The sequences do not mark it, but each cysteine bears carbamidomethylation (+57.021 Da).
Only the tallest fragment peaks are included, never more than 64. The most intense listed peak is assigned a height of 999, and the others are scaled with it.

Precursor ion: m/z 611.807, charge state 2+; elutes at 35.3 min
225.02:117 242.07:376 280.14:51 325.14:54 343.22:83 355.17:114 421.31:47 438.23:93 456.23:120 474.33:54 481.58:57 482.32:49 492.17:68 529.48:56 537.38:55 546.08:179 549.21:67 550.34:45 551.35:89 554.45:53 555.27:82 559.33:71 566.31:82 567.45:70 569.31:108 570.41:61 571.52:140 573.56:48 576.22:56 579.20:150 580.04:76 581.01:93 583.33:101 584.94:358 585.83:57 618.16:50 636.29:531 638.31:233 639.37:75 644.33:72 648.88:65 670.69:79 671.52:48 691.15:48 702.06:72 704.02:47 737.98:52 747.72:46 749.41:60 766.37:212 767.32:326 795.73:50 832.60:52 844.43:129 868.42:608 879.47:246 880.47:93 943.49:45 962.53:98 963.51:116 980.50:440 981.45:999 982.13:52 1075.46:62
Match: IQITMGSTESR [confident, 99%]
Mods: none
Calculated monoisotopic mass: 1221.6023 Da
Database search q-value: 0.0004
Identified fragments: 492.17 [y_4] | 579.20 [y_5] | 636.29 [y_6] | 767.32 [y_7] | 868.42 [y_8] | 981.45 [y_9] | 555.27 [y_10²⁺] | 242.07 [b_2] | 355.17 [b_3] | 456.23 [b_4] | 644.33 [b_6] | 618.16 [y_6-H2O] | 963.51 [y_9-H2O] | 225.02 [b_2-NH3] | 438.23 [b_4-H2O] | 569.31 [b_5-H2O] | 943.49 [b_9-H2O] | 559.33 [a_5] | 580.04 [y_5 M+1]

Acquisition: Species listed for the study: Mus musculus and Rattus norvegicus. Sample details: material: brain membrane fraction; genotype: NRX3 knockout; treatment: affinity purification with anti-NRX3; method: Orbitrap Elite, CID top10. Enzyme used for proteolysis: trypsin. Spectra were acquired by CID fragmentation. The fragment scans are low resolution (about ±0.5 m/z).